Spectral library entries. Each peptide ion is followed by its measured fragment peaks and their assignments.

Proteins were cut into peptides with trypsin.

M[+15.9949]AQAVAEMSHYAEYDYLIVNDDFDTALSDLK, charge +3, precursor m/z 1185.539
[3607.940,494]
[1825.823,3062]
[1713.692,922] "b15"
[1452.671,1395] "y13"
[1411.676,656]
[1368.584,511]
[1353.623,4214] "y12"
[1306.568,710] "b12"
[1235.556,649]
[1197.451,3713]
[1009.524,651] "y9"
[992.471,672]
[991.943,1260]
[895.415,601]
[887.496,643]
[848.358,536] "b8"
[747.427,1771] "y7"
[719.289,1011]
[718.308,1990] "b13++"
[654.282,671]
[575.349,576] "y5"
[517.246,1442] "b5"
[508.004,3074]
[462.256,2151] "y4"
[428.037,10000]
[418.176,2495] "b4"
[410.026,2576]
[375.225,817] "y3"
[359.238,637]
[355.162,668]
[348.071,3787]
[347.137,3606] "b3"
[330.060,9824]
[312.156,677]
[312.049,4602]
[293.099,1848]
[283.140,781] "b3-CH4SO"
[282.180,652]
[277.155,492]
[260.197,1656] "y2"
Probability correct: 99%

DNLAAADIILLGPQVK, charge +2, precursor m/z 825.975
[1166.721,882] "y11"
[1101.505,885]
[1095.672,1136] "y10"
[1003.456,1470]
[1002.541,4316]
[1002.433,3115]
[867.569,1761] "y8"
[855.379,927]
[754.481,2661] "y7"
[641.398,3601] "y6"
[528.315,8774] "y5"
[508.003,1178]
[485.233,1147] "b5"
[471.294,5317] "y4"
[468.212,938] "b5-NH3"
[440.215,1004]
[428.036,2479]
[414.196,1680] "b4"
[410.028,998]
[397.170,1229] "b4-NH3"
[382.210,1119] "internal GPQV"
[369.177,1014]
[354.215,970]
[343.161,5430] "b3"
[330.060,1904]
[325.187,1074] "internal PQV"
[315.166,1131] "a3"
[312.050,1193]
[283.140,1500] "internal GPQ"
[258.108,856] "internal AAD"
[246.182,900] "y2"
[230.077,9185] "b2"
[226.119,2360] "internal PQ"
[213.052,827] "b2-NH3"
[212.067,966] "b2-H2O"
[202.082,795] "a2"
[201.124,807]
[136.076,1065]
[136.062,10000]
[120.081,989]
Probability correct: 99%

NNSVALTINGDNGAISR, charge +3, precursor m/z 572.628
[1337.537,1876]
[903.430,3208] "y9"
[886.390,536]
[789.386,2382] "y8"
[663.330,837]
[617.338,3235] "y6"
[586.237,602]
[555.246,471]
[544.212,478]
[503.295,922] "y5"
[428.036,605]
[410.026,486]
[376.221,598]
[375.236,1006] "y3"
[369.178,564]
[330.060,1234]
[312.049,1068]
[305.182,557]
[301.114,1311]
[298.115,1592] "b3-H2O"
[262.151,672] "y2"
[249.097,915]
[234.145,1671]
[230.078,4026]
[229.094,943] "b2"
[212.067,1710] "b2-NH3"
[197.128,461]
[195.041,491]
[187.145,737]
[185.056,635]
[175.119,1521] "y1"
[172.072,477]
[171.113,512]
[147.113,1699]
[143.118,713]
[136.076,1166]
[136.062,10000]
[130.087,1476]
[129.103,3191]
[120.081,2822]
Probability correct: 99%